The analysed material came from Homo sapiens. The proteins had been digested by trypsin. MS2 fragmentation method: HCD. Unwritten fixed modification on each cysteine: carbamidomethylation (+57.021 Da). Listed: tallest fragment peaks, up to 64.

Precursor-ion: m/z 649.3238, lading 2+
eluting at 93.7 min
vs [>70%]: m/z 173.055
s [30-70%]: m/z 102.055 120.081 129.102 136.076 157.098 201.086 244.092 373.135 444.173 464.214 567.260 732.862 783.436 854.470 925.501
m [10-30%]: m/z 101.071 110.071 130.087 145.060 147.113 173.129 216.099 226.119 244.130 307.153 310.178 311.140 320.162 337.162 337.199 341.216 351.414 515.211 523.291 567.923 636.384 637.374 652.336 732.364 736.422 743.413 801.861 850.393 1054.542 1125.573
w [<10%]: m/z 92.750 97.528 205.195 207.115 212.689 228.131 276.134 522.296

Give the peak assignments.
147.113 y1, 310.178 y2, 523.291 y4, 636.384 y5, 783.436 y6, 854.470 y7, 925.501 y8, 1054.542 y9, 1125.573 y10, 173.055 b1, 244.092 b2, 373.135 b3, 444.173 b4, 515.211 b5, 129.102 y1-H2O, 130.087 y1-NH3, 145.060 a1, 216.099 a2, 201.086 int. AE, 102.055 E immonium, 120.081 F immonium, 136.076 Y immonium

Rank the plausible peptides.
(carb)-EAEAAFLNVYK (99%)

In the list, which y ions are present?
y1, y2, y4, y5, y6, y7, y8, y9 and y10.

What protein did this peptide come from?
Homeobox protein cut-like 1 (CUX1, P39880), residues 73 to 83.

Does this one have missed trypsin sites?
No.